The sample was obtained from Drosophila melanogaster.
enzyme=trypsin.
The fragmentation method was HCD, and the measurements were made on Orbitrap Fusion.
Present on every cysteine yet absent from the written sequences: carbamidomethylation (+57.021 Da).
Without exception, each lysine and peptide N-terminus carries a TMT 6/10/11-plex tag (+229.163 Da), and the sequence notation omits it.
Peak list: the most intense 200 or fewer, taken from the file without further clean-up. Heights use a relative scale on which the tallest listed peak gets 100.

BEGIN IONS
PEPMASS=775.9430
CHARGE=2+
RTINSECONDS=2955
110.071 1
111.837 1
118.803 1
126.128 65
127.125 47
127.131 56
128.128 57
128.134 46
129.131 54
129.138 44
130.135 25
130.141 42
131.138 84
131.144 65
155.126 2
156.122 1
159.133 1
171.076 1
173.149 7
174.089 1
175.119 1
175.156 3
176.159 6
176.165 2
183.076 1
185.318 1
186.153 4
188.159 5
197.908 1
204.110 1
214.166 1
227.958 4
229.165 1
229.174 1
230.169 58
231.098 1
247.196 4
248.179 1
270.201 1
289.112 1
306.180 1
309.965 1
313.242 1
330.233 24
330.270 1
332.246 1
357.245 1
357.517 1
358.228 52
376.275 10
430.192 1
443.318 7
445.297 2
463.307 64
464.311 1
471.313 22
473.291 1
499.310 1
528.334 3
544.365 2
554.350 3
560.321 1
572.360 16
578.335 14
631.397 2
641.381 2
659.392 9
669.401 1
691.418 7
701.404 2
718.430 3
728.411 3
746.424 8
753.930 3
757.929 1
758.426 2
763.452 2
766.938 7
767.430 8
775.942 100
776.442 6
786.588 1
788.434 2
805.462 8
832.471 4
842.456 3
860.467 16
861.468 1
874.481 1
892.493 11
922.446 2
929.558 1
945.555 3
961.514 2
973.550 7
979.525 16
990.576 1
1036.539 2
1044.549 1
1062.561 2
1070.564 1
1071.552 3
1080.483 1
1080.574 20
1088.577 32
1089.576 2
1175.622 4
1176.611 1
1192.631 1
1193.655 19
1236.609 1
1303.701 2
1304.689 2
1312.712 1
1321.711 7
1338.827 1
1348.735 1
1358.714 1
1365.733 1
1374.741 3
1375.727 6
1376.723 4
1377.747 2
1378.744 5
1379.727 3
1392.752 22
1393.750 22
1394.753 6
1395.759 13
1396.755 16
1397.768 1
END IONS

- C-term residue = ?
  Residue: lysine (K).

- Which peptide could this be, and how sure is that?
  QLTSSNLDSK 99%

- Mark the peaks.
  376.275 y(1), 463.307 y(2), 578.335 y(3), 691.418 y(4), 805.462 y(5), 892.493 y(6), 979.525 y(7), 1080.574 y(8), 1193.655 y(9), 358.228 b(1), 471.313 b(2), 572.360 b(3), 659.392 b(4), 746.424 b(5), 860.467 b(6), 973.550 b(7), 1088.577 b(8), 445.297 y(2)-H2O, 560.321 y(3)-H2O, 788.434 y(5)-NH3, 874.481 y(6)-H2O, 961.514 y(7)-H2O, 1062.561 y(8)-H2O, 554.350 b(3)-H2O, 641.381 b(4)-H2O, 728.411 b(5)-H2O, 842.456 b(6)-H2O, 1070.564 b(8)-H2O, 1071.552 b(8)-NH3, 330.233 a(1), 443.318 a(2), 544.365 a(3), 631.397 a(4), 718.430 a(5), 832.471 a(6), 945.555 a(7), 766.938 p-H2O++, 767.430 p-NH3++, 775.942 p++, 289.112 SSN internal, 430.192 SNLD internal, 230.169 tag ion, 126.128 reporter, 127.125 reporter, 127.131 reporter, 128.128 reporter, 128.134 reporter, 129.131 reporter, 129.138 reporter, 130.135 reporter, 130.141 reporter, 131.138 reporter, 131.144 reporter, 464.311 y(2) isotope, 776.442 p++ isotope, 861.468 b(6) isotope, 1089.576 b(8) isotope

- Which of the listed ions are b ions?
  b1, b2, b3, b4, b5, b6, b7 and b8.

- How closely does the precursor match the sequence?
  The theoretical m/z is 775.9431, which gives an error of -0.2 ppm.